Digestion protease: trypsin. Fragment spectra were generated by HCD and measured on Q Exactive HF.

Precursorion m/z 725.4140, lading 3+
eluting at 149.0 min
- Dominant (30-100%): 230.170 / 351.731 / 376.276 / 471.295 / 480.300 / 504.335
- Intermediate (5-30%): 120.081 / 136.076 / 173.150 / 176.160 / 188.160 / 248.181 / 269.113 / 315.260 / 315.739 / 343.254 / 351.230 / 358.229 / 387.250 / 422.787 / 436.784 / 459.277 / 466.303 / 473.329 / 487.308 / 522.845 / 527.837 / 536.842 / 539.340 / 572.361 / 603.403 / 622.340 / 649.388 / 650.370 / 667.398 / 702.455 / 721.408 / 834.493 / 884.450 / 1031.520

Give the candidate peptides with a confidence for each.
[+229.1629]-K[+229.1629]DAVSLAFGC[+57.0215]QYK[+229.1629]
Conf.: very high, 99%

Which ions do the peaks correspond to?
immonium F = 120.081, immonium Y = 136.076, tag ion = 230.170, b2++ = 351.731, y1 = 376.276, b3++ = 387.250, b4++ = 436.784, b5-H2O++ = 471.295, b5++ = 480.300, b6-H2O++ = 527.837, b6++ = 536.842, y2 = 539.340, b7++ = 572.361, y3-H2O = 649.388, y3-NH3 = 650.370, y3 = 667.398, b2 = 702.455, y5 = 884.450, y6 = 1031.520

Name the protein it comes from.
Uncharacterized protein (EHUX00137_LOCUS11563, A0A7S3S166), residues 277 to 289 (shared; other genes: 4).